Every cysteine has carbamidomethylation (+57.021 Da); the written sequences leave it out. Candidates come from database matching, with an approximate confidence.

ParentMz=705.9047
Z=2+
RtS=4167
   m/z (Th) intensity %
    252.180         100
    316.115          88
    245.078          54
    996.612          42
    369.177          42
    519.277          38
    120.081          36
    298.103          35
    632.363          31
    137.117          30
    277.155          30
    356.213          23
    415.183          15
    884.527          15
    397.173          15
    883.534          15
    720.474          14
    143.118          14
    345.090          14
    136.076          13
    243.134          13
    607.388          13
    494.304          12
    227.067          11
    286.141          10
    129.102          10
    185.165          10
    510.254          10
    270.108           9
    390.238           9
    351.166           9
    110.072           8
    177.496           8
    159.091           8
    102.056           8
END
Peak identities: {"y2 +PK[+8.0142]": 252.180, "y4 +EI": 494.304, "y5 +L": 607.388, "y6 +L": 720.474, "y7 +Y": 883.534, "y8 +L": 996.612, "b2 +ED": 245.078, "b3 +A": 316.115, "b4 +V": 415.183, "y1-H2O": 137.117, "b2-H2O": 227.067, "b3-H2O": 298.103, "b4-H2O": 397.173, "b5-H2O": 510.254, "a1": 102.056, "int(LE)": 243.134, "int(LY)": 277.155, "int(DAV)": 286.141, "int(LYL)": 390.238, "int(YLLE)": 519.277, "immonium Y": 136.076}
Sequence: EDAVLYLLEIPK[+8.0142] [near certain, 99%]
PTMs: a heavy SILAC label on K12
Chemical formula: C60[13C]6H107N11[15N]2O20
Precursor mass error: +3.6 ppm
Bond coverage: 8 of 11
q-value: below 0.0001
From protein: Tight junction protein 2 (TJP2, Q9UDY2)
Neutral mass: 1409.795 Da
Order taken from the database: E1-D2, E9-I10, P11-K12

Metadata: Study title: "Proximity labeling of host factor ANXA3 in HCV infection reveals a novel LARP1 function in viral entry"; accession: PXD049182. The study looks for host proteins near annexin A3 (ANXA3) in hepatitis C virus-infected hepatoma cells, using BioID2 proximity labeling with SILAC quantification. ANXA3-BioID2 or BioID2-only cells, HCV-infected or uninfected, were biotin-labeled. Conditions of this sample: organism: Homo sapiens; hepatitis C virus; strain: Huh7.5; material: cell lysate streptavidin pull-down; extract: biotinylated proteins, streptavidin enrichment, in-gel trypsin digest. The proteins were cleaved with trypsin. Instrument and fragmentation method: Q Exactive, HCD.